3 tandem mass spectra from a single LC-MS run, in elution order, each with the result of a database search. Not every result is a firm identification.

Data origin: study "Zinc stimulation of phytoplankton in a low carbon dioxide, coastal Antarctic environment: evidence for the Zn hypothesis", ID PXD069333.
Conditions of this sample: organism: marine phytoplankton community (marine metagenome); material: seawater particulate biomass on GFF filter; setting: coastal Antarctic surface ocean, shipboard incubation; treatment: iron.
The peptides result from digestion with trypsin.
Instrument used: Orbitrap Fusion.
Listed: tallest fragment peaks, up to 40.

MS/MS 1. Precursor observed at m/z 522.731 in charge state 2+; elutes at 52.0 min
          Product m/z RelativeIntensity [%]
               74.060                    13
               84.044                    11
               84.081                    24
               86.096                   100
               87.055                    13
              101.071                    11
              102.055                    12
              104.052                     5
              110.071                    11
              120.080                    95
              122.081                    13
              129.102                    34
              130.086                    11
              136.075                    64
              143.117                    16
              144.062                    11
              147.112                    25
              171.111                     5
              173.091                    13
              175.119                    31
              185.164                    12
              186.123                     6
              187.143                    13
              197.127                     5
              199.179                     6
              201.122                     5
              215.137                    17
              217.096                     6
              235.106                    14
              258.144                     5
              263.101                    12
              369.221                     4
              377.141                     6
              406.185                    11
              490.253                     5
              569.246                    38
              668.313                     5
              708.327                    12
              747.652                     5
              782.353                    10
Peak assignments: 175.119 y(1) +R | 406.185 y(3) +GC[Propionamide] | 569.246 y(4) +Y | 668.313 y(5) +V | 782.353 y(6) +N | 263.101 b(2) +FD | 377.141 b(3) +N | 235.106 a(2) | 87.055 N immonium | 120.080 F immonium | 136.075 Y immonium
Leading candidate: FDNVYGC[Propionamide]R - 75%

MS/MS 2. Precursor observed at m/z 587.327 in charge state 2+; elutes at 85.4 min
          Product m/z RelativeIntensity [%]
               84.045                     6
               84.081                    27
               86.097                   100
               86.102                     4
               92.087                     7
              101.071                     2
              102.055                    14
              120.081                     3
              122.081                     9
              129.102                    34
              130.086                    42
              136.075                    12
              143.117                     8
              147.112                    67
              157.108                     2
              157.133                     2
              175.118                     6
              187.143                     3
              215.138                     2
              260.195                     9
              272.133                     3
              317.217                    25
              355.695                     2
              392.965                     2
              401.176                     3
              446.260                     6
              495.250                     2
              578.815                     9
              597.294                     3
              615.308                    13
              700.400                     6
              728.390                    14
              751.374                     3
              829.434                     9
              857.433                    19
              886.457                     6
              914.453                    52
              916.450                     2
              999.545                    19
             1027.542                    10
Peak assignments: -
Leading candidate: no peptide assigned

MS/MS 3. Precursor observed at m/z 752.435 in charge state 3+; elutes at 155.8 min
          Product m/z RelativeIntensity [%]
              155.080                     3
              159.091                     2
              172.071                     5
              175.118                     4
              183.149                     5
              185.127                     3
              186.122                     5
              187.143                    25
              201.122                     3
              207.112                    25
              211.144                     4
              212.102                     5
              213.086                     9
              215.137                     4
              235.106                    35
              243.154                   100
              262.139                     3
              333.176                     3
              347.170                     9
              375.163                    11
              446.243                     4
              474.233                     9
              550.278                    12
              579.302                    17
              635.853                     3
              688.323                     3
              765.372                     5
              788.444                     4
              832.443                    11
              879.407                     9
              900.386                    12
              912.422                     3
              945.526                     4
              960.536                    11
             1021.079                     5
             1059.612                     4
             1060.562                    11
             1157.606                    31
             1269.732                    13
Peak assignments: 262.139 y(2) +DK | 333.176 y(3) +A | 788.444 y(8) | 960.536 y(10) +AT | 1059.612 y(11) +V | 1269.732 y(13) +PL | 1021.079 y(21)++ | 215.137 b(2) +TL | 187.143 a(2)
Leading candidate: TLPGGYVLGKPLVATGTIALADK - 90%
Intensity explained: 16%